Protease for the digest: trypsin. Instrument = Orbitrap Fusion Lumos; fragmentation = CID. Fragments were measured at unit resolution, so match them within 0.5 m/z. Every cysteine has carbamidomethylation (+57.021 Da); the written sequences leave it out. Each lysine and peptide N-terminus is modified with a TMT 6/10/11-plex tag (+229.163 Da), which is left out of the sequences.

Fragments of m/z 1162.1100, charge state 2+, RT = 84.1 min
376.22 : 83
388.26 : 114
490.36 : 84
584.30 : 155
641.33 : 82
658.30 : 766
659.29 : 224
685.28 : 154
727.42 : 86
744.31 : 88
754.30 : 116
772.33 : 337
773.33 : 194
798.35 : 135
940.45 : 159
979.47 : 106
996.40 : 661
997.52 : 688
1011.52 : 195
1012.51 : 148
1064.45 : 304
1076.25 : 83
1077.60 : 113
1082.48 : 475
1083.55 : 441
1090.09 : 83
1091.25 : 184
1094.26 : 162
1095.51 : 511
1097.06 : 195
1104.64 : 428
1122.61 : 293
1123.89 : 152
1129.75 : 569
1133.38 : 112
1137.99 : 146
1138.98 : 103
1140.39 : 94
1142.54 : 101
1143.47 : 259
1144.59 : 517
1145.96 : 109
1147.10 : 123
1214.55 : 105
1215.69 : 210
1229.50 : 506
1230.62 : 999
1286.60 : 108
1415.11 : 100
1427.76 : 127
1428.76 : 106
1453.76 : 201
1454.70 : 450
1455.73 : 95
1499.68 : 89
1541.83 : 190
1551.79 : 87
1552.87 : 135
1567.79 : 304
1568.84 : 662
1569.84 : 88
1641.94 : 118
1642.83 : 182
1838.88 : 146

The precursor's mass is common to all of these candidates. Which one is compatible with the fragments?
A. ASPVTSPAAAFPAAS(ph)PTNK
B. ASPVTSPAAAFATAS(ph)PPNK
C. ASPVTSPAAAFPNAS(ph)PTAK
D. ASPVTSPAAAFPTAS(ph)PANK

(D)

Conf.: confident
Fragment ions:
376.22 y1 +K
490.36 y2 +N
658.30 y4 +PA
997.52 y7 +TAS(ph)
1454.70 y12
1551.79 y13 +P
1838.88 y16 +VTS
388.26 b2 +AS
584.30 b4 +PV
685.28 b5 +T
772.33 b6 +S
940.45 b8 +PA
1011.52 b9 +A
1082.48 b10 +A
1229.50 b11 +F
1427.76 b13 +PT
641.33 y4-NH3
798.35 y6-H3PO4
979.47 y7-H2O
996.40 y8-H3PO4
1143.47 y9-H3PO4
1214.55 y10-H3PO4
1453.76 y13-H3PO4
754.30 b6-H2O
1064.45 b10-H2O
1567.79 b15-H3PO4
744.31 a6
727.42 y5-H3PO4 or y13-H3PO4^2
659.29 y4 iso1
773.33 b6 iso1
1012.51 b9 iso1
1428.76 b13 iso1
1455.73 y12 iso1